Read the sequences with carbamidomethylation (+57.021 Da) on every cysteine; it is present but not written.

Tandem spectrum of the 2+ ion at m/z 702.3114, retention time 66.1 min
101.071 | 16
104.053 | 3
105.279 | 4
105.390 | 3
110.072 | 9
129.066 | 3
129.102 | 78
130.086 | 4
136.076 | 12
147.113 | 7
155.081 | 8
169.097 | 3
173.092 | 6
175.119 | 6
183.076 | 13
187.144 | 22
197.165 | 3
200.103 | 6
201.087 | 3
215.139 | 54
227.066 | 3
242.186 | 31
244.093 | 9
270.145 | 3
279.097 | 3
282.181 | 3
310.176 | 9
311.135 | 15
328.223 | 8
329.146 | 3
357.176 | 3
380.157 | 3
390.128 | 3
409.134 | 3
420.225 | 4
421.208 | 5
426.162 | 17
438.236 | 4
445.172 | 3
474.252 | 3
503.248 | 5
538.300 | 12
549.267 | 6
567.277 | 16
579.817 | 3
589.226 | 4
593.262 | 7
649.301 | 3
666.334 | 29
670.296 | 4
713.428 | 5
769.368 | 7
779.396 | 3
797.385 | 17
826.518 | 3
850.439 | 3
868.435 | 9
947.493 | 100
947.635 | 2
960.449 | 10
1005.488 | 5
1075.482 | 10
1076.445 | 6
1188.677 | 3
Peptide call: EAQDYMVEQYK
Match confidence: 99%
PTMs: none; Theoretical neutral mass: 1402.6075 Da; Bond coverage: 8 of 10; Protein: DNA replication licensing factor MCM6 (NEMVEDRAFT_v1g192492, A7SQR1); Residues: 583-593; Protein's organism: Nematostella vectensis; Precursor neutral mass: 1402.608 Da
Interpreted peaks: [(129.102, "y(1)-H2O"), (797.385, "y(6)"), (426.162, "b(4)-H2O"), (101.071, "imm. Q"), (567.277, "y(4)"), (311.135, "b(3)-H2O"), (183.076, "b(2)-H2O"), (136.076, "imm. Y"), (960.449, "y(7)"), (1075.482, "y(8)"), (310.176, "y(2)"), (593.262, "y(9)-H2O 2+"), (147.113, "y(1)"), (173.092, "a(2)"), (549.267, "y(4)-H2O"), (421.208, "y(3)-NH3"), (420.225, "y(3)-H2O"), (438.236, "y(3)"), (589.226, "b(5)-H2O"), (130.086, "y(1)-NH3"), (357.176, "int VEQ"), (104.053, "imm. M"), (329.146, "b(3)"), (201.087, "b(2)")]
Looks chimeric with: TLLKPALPGSSYR, 2+, precursor 701.91. Ions: y(1) 175.119, b(2) 215.139, b(3) 328.223, y(8) 850.439, y(9) 947.493, y(11) 1188.677

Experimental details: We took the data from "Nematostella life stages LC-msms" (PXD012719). The sample material stems from Nematostella vectensis. The peptides result from digestion with trypsin. The peptide ions were fragmented by HCD; the mass spectrometer was Q Exactive.